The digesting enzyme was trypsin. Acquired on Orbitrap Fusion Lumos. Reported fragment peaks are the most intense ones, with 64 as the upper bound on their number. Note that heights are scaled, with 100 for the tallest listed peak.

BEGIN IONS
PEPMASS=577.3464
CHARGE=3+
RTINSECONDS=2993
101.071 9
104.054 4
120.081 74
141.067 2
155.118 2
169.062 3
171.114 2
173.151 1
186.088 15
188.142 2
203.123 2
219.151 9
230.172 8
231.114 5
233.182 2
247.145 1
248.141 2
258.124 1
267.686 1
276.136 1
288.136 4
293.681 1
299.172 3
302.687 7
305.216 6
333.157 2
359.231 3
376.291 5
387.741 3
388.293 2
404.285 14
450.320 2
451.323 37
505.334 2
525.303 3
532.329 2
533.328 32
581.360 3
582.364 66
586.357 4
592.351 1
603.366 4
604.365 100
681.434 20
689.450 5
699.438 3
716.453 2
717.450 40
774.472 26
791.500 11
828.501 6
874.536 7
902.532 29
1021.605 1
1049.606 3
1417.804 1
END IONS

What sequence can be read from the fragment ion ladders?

The precursor appears at m/z 577.3464 with charge 3+; its neutral mass is 1729.017 Da.

y series (read from the C-terminus; start 19.018, water plus a proton):
y1 451.323: +432.305 = K(+304.21)
y2 582.364: +131.041 = M
y3 681.434: +99.070 = V
y4 828.501: +147.067 = F
Final y -> MH+: 901.52 = residues left unassigned

b-ion series, N-terminus onward, starting at 1.007 (a proton):
b1 404.285: +403.278 = V with the terminal +304.21
b2 533.328: +129.043 = E
b3 604.365: +71.037 = A
b4 717.450: +113.085 = L/I
b5 774.472: +57.022 = G
b6 902.532: +128.060 = Q
b7 1049.606: +147.074 = F
Gap from the last b ion to MH+ - H2O: 662.41 = residues left unassigned

So the match is (tmtpro)-VEALGQFVMK(tmtpro), and its mass works out to 1729.009 Da. Note that the steps do not separate L from I.

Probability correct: 0.99
Fragment annotation:
Imm-Q: 101.071
Imm-M: 104.054
Imm-F: 120.081
internal LG: 171.114
internal GQ: 186.088
internal FV-28: 219.151
internal FV: 247.145
internal QF-28: 248.141
internal QF: 276.136
internal LGQ: 299.172
tag ion: 305.216
internal GQF: 333.157
a1: 376.291
b1: 404.285
y1: 451.323
a2: 505.334
b2: 533.328
y2: 582.364
b3-18: 586.357
b3: 604.365
y3: 681.434
b4-18: 699.438
b4: 717.450
b5: 774.472
y4: 828.501
a6: 874.536
b6: 902.532
a7: 1021.605
b7: 1049.606